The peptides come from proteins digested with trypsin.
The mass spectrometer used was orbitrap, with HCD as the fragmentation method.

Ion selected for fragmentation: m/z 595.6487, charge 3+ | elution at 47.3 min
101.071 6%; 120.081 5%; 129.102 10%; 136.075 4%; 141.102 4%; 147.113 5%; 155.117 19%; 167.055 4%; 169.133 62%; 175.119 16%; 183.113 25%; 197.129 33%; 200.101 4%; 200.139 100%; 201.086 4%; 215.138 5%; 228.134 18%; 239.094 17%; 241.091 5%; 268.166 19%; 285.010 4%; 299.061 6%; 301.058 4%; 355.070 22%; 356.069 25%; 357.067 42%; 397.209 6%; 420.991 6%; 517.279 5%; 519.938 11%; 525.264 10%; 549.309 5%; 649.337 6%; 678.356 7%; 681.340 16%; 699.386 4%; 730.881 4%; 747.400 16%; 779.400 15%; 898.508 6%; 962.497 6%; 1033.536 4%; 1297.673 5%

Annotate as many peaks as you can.
y1: 175.119
y4: 549.309
y5: 678.356
y8: 962.497
y9: 1033.536
y9^2+: 517.279
y12^2+: 681.340
y13^2+: 730.881
y14^2+: 779.400
y14^3+: 519.938
b2: 228.134
y8-64: 898.508
y12-64: 1297.673
y12-64^2+: 649.337
y14-64^2+: 747.400
a2: 200.139
int. PVA: 268.166
int. PVAEQ: 525.264
imm Q: 101.071

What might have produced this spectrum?
* NLPVAEQAGQVEM[+15.9949]VKR: 99%